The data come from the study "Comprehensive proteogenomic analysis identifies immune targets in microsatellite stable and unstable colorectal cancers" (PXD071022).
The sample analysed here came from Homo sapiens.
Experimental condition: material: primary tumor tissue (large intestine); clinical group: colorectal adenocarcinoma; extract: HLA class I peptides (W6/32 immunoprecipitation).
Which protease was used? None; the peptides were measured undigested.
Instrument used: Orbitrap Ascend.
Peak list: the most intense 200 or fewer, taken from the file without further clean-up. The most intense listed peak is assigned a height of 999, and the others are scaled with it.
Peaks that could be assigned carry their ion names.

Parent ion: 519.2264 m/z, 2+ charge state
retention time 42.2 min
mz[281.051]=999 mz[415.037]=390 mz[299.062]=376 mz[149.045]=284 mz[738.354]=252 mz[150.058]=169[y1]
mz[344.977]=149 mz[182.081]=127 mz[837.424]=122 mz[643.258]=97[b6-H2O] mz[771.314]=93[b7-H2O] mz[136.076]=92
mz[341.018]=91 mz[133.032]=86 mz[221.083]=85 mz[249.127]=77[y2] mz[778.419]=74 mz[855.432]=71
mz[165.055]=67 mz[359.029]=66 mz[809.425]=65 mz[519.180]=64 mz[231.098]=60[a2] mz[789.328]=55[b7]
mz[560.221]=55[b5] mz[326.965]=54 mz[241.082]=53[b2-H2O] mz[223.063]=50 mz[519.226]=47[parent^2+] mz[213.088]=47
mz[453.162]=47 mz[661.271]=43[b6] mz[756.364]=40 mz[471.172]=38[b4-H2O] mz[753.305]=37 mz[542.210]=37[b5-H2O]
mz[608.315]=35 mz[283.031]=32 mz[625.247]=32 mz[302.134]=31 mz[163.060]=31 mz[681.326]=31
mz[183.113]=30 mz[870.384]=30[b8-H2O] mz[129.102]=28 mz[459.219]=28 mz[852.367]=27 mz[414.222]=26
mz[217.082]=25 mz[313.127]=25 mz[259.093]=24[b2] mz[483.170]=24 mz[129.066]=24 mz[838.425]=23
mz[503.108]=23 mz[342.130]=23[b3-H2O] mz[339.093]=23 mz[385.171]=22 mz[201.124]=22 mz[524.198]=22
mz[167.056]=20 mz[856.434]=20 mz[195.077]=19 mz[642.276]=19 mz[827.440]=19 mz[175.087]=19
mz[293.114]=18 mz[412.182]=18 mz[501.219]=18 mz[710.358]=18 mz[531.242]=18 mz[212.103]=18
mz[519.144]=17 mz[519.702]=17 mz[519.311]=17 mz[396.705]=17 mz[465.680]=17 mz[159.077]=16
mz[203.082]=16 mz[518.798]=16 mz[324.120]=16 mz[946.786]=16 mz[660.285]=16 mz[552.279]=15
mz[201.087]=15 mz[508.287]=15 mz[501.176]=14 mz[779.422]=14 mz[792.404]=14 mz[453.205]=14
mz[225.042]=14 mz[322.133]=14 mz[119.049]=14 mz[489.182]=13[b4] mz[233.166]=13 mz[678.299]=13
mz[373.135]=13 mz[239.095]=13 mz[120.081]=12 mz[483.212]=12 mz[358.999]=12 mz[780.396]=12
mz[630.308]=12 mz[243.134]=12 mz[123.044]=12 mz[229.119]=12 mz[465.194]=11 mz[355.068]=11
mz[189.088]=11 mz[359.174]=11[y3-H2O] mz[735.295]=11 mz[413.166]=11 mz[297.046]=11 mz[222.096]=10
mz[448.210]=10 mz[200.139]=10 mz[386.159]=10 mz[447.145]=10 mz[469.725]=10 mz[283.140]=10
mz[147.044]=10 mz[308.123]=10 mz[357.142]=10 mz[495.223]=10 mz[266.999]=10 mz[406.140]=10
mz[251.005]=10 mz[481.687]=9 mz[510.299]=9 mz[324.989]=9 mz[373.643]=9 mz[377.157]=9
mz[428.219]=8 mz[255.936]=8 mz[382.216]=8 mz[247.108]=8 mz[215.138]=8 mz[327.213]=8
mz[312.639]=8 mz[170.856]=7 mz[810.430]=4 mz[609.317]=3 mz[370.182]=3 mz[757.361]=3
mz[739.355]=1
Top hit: EETEATQVM (firm, 99%)
PTMs: none | Precursor mass error: -0.0 ppm | Explained intensity: 15% | Protein match: Testis-specific Y-encoded-like protein 4 (TSPYL4, Q9UJ04) | Neutral mass: 1036.438 Da